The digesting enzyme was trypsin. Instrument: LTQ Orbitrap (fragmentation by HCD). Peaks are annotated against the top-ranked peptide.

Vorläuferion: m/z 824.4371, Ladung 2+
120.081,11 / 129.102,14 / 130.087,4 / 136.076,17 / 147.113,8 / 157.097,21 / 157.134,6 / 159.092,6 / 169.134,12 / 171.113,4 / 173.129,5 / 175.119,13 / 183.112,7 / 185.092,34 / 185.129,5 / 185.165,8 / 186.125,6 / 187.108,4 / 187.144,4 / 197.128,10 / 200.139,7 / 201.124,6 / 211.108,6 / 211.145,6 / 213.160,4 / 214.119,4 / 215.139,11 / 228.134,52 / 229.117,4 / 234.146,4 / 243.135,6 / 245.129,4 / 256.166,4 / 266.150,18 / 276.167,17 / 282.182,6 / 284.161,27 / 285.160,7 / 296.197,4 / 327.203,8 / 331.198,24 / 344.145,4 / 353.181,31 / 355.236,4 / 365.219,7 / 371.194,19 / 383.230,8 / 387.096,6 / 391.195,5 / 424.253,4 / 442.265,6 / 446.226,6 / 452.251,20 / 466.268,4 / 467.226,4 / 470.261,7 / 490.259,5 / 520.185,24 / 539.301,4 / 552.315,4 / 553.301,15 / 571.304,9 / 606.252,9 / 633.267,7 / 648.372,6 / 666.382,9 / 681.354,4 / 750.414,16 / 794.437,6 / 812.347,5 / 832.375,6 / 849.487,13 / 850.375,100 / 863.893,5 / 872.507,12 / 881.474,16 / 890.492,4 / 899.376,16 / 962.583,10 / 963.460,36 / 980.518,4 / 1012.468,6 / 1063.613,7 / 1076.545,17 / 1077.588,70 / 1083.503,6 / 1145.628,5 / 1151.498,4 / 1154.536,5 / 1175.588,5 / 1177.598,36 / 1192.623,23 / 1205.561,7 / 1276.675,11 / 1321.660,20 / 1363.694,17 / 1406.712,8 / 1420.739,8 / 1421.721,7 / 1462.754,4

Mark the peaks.
1077.588 [y9], 228.134 [b2], 284.161 [int(PVS)], 1192.623 [y10], 1321.660 [y11], 266.150 [int(PVS-18)], 276.167 [y2], 136.076 [Y immonium], 881.474 [y7], 175.119 [y1], 1420.739 [y12], 327.203 [b3], 200.139 [a2], 794.437 [y6], 211.108 [b2-17], 1175.588 [y10-17], 552.315 [y4], 344.145 [int(VED)], 539.301 [y9^2], 681.354 [y5]

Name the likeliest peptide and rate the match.
1. LNVEDPVSLEYITR: very strong

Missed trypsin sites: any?
None.